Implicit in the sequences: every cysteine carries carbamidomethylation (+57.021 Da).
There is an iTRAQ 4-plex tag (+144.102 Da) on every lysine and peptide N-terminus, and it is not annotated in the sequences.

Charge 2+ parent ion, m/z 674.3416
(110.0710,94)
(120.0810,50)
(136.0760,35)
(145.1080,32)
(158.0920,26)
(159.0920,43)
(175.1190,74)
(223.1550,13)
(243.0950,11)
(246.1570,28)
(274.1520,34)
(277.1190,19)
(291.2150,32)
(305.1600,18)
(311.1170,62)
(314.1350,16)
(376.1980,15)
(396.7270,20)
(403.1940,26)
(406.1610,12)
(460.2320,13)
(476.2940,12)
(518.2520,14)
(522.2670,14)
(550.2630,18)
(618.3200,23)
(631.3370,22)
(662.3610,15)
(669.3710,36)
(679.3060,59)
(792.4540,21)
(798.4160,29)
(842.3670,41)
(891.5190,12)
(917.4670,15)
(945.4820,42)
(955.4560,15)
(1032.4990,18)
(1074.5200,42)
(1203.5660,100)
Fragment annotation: 120.0810 immonium F, 136.0760 immonium Y, 145.1080 intact tag, 158.0920 y_1-NH3, 175.1190 y_1, 246.1570 a_1, 274.1520 b_1, 277.1190 int. EF, 305.1600 y_2-NH3, 376.1980 y_3-NH3, 403.1940 b_2, 406.1610 int. EFE, 522.2670 a_3, 550.2630 b_3, 669.3710 y_5, 679.3060 b_4, 798.4160 y_6, 842.3670 b_5, 945.4820 y_7, 955.4560 b_6, 1074.5200 y_8
Ranking:
1) EEFEYIAFR (0.99)
Chemical formula: C61[13C]3H90N13[15N]O18
Calculated mass: 1346.6629 Da
Intensity explained: 54%
Cleavages seen: 7 of 8
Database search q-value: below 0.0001
Protein: Endoplasmic reticulum junction formation protein lunapark (Lnpk, Q7TQ95)
Location: 284-292
Species: Mus musculus
Order not shown by the fragments: A7-F8

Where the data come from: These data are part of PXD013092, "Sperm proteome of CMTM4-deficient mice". The sample was obtained from Mus musculus. Enzyme: trypsin. The instrument in this experiment was Q Exactive.